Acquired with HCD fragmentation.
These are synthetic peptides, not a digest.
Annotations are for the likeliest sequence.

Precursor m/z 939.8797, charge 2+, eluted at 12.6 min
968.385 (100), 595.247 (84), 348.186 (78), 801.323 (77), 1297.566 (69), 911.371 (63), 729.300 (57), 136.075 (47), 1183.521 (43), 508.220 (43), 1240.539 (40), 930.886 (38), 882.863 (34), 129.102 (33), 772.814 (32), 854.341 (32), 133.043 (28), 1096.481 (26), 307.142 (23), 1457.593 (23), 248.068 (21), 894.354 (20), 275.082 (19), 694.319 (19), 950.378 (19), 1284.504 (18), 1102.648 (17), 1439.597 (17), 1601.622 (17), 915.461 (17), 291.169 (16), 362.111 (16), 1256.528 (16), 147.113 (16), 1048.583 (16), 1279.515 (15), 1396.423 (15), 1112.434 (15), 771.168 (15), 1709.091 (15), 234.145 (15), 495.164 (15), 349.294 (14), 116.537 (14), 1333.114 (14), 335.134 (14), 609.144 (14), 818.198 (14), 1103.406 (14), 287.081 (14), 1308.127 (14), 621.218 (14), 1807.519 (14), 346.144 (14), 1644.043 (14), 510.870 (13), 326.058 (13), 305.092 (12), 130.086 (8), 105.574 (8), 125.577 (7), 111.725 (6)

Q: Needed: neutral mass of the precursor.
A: 1877.745 Da, calculated as (m/z − 1.00728) × 2.

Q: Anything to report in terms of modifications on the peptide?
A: Yes, list carbamidomethylation on C6, carbamidomethylation on C13 and carbamidomethylation on C16.

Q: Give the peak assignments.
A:
ion	m/z
y1	147.113
y2	234.145
y3	291.169
y4	348.186
y5	508.220
y6	595.247
y7	694.319
y8	854.341
y11	1096.481
y12	1183.521
y13	1240.539
y14	1297.566
y15	1457.593
y15²⁺	729.300
y16²⁺	772.814
y17	1601.622
y17²⁺	801.323
y18²⁺	882.863
b4	335.134
b10	911.371
b11	968.385
b14	1284.504
y1-H2O	129.102
y1-NH3	130.086
y15-H2O	1439.597
b7-H2O	621.218
b10-NH3	894.354
b11-H2O	950.378
a4	307.142
precursor-H2O²⁺	930.886
SC[Carbamidomethyl] internal	248.068
C[Carbamidomethyl]GG internal	275.082
GSC[Carbamidomethyl]-H2O internal	287.081
GSC[Carbamidomethyl] internal	305.092
GSC[Carbamidomethyl]G internal	362.111
immonium C(cam)	133.043
immonium Y	136.075

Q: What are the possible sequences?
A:
* GGYGSC[Carbamidomethyl]GGSKGGC[Carbamidomethyl]VSC[Carbamidomethyl]GGSK - 99%

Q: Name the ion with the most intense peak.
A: Peak at m/z 968.385, assigned b11: the first 11 residues (GGYGSCGGSKG), charge 1+.

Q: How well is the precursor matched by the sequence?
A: The m/z should be 939.8800 in theory, so the error is -0.3 ppm.

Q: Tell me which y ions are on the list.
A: y1, y2, y3, y4, y5, y6, y7, y8, y11, y12, y13, y14, y15, y16, y17 and y18.